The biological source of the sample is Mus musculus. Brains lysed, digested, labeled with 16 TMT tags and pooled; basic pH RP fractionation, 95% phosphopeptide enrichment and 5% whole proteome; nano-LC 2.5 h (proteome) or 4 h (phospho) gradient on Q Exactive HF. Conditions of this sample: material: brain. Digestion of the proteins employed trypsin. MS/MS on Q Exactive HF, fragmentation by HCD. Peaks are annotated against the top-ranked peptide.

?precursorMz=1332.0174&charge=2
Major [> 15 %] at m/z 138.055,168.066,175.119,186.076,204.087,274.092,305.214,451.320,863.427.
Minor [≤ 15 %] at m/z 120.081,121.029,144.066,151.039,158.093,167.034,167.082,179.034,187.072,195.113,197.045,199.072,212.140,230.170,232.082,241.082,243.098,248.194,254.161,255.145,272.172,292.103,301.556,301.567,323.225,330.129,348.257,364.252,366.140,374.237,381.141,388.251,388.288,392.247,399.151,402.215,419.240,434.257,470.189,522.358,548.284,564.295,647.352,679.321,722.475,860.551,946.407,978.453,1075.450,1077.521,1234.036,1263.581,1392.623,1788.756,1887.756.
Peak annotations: y1 at 175.119, y2 at 272.172, y3 at 419.240, y4 at 548.284, y5 at 647.352, y7 at 863.427, y8 at 978.453, y9 at 1077.521, y11 at 1263.581, y12 at 1392.623, b1 at 392.247, b3 at 564.295, b4 at 679.321, y1-NH3 at 158.093, y2-H2O at 254.161, y2-NH3 at 255.145, y3-NH3 at 402.215, a1 at 364.252, immonium F at 120.081, cleaved tag at 305.214
Possible sequences:
  [TMTpro]-SGDDS[Phospho]S[Phospho]EEEGEVDSEVEFPR 0.99
Calculated mass: 2662.0169 Da | Precursor error: +1.2 ppm | Bond coverage: 13 of 19 | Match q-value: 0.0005 | Protein: Mitogen-activated protein kinase kinase kinase 13 (Map3k13, Q1HKZ5) | Residues: 805-824 | Stretches of unproven order: G2-D3, S5-E8, G10-E11, S14-E15